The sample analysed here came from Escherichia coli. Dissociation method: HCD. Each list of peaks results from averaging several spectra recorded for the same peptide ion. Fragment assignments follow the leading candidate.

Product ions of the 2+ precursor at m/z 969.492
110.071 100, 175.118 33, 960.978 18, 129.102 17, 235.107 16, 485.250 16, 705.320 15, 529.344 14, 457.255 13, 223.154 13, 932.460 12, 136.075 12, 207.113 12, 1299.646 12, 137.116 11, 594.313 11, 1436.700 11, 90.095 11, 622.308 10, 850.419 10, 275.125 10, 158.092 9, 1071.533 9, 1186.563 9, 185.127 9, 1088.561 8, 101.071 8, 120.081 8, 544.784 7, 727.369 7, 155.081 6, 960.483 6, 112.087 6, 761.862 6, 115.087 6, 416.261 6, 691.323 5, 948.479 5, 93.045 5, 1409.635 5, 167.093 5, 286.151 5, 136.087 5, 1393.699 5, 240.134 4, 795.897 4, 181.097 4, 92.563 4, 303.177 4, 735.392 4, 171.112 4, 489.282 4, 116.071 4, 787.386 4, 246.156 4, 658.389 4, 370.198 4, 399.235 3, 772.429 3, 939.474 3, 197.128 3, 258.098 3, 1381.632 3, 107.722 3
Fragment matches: 175.118 y1; 246.156 y2; 303.177 y3; 416.261 y4; 529.344 y5; 658.389 y6; 772.429 y7; 932.460 y8; 1088.561 y9; 544.784 y9^2+; 727.369 y12^2+; 795.897 y13^2+; 235.107 b2; 485.250 b4; 622.308 b5; 735.392 b6; 850.419 b7; 1409.635 b11; 705.320 b11^2+; 761.862 b12^2+; 158.092 y1-17; 286.151 y3-17; 399.235 y4-17; 1071.533 y9-17; 1186.563 y10-17; 1299.646 y11-17; 1436.700 y12-17; 787.386 y13-17^2+; 207.113 a2; 457.255 a4; 594.313 a5; 1381.632 a11; 960.483 parent-18^2+; 960.978 parent-17^2+; 171.112 LG internal; 275.125 HH internal; 110.071 H immonium; 112.087 R-17 immonium; 136.075 Y immonium
Top hit: AYLHHLDRC(+57.02)NEILGAR, probability 0.99
Molecular formula: C83H132N28O24S
Monoisotopic mass: 1936.9690 Da
Share of listed intensity explained: 74%